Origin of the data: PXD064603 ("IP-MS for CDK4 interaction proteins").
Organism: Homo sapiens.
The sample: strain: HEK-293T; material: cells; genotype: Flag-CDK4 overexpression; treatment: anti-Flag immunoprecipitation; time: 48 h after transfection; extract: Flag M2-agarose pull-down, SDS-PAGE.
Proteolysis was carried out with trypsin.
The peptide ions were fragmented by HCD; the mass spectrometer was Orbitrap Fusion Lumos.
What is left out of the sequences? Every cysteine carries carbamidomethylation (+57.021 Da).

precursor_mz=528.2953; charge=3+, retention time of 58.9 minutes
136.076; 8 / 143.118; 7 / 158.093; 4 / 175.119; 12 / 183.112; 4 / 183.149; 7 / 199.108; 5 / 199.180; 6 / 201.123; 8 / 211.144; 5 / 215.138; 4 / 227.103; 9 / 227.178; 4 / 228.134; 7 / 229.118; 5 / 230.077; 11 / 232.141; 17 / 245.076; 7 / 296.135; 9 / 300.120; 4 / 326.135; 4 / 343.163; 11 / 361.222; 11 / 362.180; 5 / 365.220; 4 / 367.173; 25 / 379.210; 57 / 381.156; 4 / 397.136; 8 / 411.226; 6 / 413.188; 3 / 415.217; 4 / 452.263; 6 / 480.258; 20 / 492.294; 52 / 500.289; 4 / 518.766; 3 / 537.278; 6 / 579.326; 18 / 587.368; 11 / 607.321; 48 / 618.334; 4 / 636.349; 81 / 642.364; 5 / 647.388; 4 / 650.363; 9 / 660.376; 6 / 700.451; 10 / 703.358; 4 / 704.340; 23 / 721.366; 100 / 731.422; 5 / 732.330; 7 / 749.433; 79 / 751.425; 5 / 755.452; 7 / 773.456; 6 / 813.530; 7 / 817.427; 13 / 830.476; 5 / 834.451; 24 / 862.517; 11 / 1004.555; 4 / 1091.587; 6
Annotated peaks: y1 +R (175.119) | y2 +G (232.141) | y3 +F (379.210) | y4 +L (492.294) | y5 +D (607.321) | y6 +N (721.366) | y7 +L (834.451) | y9 +GL (1004.555) | b3 +SAH (296.135) | b4 +A (367.173) | b5 +L (480.258) | b6 +V (579.326) | b7 +G (636.349) | b8 +L (749.433) | b9 +L (862.517) | b11 +ND (1091.587) | y1-NH3 (158.093) | y3-NH3 (362.180) | y6-H2O (703.358) | y6-NH3 (704.340) | y7-NH3 (817.427) | b7-H2O (618.334) | b8-H2O (731.422) | a5 (452.263) | int. LL-CO (199.180) | int. DL-CO (201.123) | int. LL (227.178) | int. LN (228.134) | int. DL (229.118) | int. ND (230.077) | int. LND (343.163)
Matches: {"SAHALVGLLNDLFGR": "99%"}
Modifications: none | Precursor error: +0.8 ppm | Matched intensity: 77% | From protein: Adenylate cyclase type 9 (ADCY9, O60503) | Residues: 411-425 | Observed mass: 1581.864 Da